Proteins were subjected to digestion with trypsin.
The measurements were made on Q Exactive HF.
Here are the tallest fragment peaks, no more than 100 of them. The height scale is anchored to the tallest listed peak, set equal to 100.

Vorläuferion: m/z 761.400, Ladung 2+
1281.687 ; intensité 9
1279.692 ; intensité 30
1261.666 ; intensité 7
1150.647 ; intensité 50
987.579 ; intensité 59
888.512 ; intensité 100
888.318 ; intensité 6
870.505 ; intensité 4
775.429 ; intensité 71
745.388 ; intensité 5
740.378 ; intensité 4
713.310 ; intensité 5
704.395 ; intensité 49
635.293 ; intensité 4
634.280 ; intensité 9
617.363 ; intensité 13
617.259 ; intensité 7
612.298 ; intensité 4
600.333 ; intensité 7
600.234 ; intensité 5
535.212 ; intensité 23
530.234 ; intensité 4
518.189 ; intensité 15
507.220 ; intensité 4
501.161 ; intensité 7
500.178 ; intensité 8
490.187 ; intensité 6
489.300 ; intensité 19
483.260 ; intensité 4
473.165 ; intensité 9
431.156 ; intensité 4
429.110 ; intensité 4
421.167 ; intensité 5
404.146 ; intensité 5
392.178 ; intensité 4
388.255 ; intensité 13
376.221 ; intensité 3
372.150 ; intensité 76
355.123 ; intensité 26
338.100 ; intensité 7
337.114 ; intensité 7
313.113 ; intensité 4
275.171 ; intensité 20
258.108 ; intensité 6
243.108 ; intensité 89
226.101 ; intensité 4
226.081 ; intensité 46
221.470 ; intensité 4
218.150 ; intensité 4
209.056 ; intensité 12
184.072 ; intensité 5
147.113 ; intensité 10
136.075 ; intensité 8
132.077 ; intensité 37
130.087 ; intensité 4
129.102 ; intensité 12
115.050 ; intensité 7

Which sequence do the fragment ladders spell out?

In neutral form, the 2+ precursor at m/z 761.400 has a mass of 1520.785 Da.

Reading the y ions from the C-terminus, with water plus a proton (19.018) as the start:
y1 147.113: +128.095 = K
y2 218.150: +71.037 = A
y3 275.171: +57.021 = G
y4 388.255: +113.084 = L/I
y5 489.300: +101.045 = T
y6 617.363: +128.063 = Q
y7 704.395: +87.032 = S
y8 775.429: +71.034 = A
y9 888.512: +113.083 = L/I
y10 987.579: +99.067 = V
y11 1150.647: +163.068 = Y
y12 1279.692: +129.045 = E
From the last y ion to the intact peptide (MH+): 242.10 = a mass that would fit N + Q

In the b series, reading runs from the N-terminus and begins at a proton (1.007):
b2 243.108: +242.101 = a mass that would fit N + Q
b3 372.150: +129.042 = E
b4 535.212: +163.062 = Y
b5 634.280: +99.068 = V

These singly charged ions give only part of the sequence: {242.101}EYVLASQTLGAK. L is written for L/I.

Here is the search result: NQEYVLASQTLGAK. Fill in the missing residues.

242.101 Da is NQ, whose residues add up to 242.102.
Calculated mass 1520.783 Da; observed 1520.785 Da.

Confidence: near certain
Fragment matches: 888.512 = y(9), 243.108 = b(2), 372.150 = b(3), 775.429 = y(8), 987.579 = y(10), 1150.647 = y(11), 704.395 = y(7), 226.081 = b(2)-NH3, 1279.692 = y(12), 355.123 = b(3)-NH3, 535.212 = b(4), 275.171 = y(3), 489.300 = y(5), 518.189 = b(4)-NH3, 617.363 = y(6), 388.255 = y(4), 129.102 = y(1)-H2O, 147.113 = y(1), 634.280 = b(5), 136.075 = Y immonium, 1261.666 = y(12)-H2O, 600.333 = y(6)-NH3, 617.259 = b(5)-NH3, 258.108 = int(QE), 870.505 = y(9)-H2O, 507.220 = a(4), 130.087 = y(1)-NH3, 218.150 = y(2), 392.178 = int(EYV), 376.221 = int(YVL)